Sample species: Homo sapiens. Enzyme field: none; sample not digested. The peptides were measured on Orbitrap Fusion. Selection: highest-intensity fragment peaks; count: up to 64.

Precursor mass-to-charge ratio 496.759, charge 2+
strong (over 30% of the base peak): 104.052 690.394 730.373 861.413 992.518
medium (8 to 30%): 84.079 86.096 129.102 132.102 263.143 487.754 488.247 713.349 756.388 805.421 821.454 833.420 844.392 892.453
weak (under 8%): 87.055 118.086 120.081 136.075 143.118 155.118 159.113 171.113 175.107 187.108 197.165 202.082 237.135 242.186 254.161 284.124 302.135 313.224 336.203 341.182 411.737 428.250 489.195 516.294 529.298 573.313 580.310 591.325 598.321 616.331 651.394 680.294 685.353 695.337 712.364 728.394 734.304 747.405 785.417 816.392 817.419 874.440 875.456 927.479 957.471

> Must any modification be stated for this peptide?
Modifications to report: none.

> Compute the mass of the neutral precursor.
From (m/z − 1.00728) × 2 we get 991.503 Da.

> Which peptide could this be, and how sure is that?
* KIADTSNML (almost certain)

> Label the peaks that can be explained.
imm. L/I 86.096; imm. N 87.055; imm. M 104.052; y1 132.102; int(SN) 202.082; b2 242.186; y2 263.143; b3 313.224; b4 428.250; parent-H2O 2+ 487.754; parent-NH3 2+ 488.247; b5 529.298; b6-H2O 598.321; b6 616.331; y6 680.294; b7-H2O 712.364; b7-NH3 713.349; b7 730.373; y7-NH3 734.304; a8 833.420; b8-NH3 844.392; b8 861.413
Likely also present: VSDPRVYGV, charge 2, m/z 496.27; its peaks: y1 118.086; y2 175.107; b2 187.108; b3 302.135; y6 690.394; y7 805.421; b7 817.419; b8 874.440; y8 892.453